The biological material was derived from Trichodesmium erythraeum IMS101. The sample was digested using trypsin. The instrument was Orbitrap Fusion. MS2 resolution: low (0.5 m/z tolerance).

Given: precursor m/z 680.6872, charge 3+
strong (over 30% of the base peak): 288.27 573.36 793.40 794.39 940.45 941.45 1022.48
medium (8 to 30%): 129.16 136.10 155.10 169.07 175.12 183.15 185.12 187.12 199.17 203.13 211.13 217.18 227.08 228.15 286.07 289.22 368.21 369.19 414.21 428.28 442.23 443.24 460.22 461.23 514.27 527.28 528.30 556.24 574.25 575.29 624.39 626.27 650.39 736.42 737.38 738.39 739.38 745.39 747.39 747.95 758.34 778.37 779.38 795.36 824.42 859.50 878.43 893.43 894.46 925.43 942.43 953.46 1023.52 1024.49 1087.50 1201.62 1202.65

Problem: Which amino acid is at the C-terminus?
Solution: Arginine, R.

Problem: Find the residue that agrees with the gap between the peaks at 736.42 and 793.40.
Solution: Observed difference: 56.98. Matching residue: glycine (G). Residue mass: 57.02.

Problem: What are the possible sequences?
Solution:
1) IKADVPLSEM(ox)FGYIGDLR	near certain, 99%

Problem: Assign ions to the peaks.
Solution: Y immonium 136.10; y1 175.12; y2 288.27; b4 428.28; y4-H2O 442.23; y4 460.22; b5 527.28; y5-NH3 556.24; y5 573.36; b6 624.39; y6 736.42; y7 793.40; y7 M+1 794.39; b8 824.42; y8 940.45; y8 M+1 941.45; b9 953.46; y9 1087.50

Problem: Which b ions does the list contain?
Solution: b4, b5, b6, b8 and b9.

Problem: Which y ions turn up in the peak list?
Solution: y1, y2, y4, y5, y6, y7, y8 and y9.

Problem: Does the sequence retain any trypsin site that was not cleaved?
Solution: Count: 1. Location: after K2.

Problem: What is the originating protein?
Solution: Elongation factor G 2 (fusA2, Q10W80), residues 640 to 657.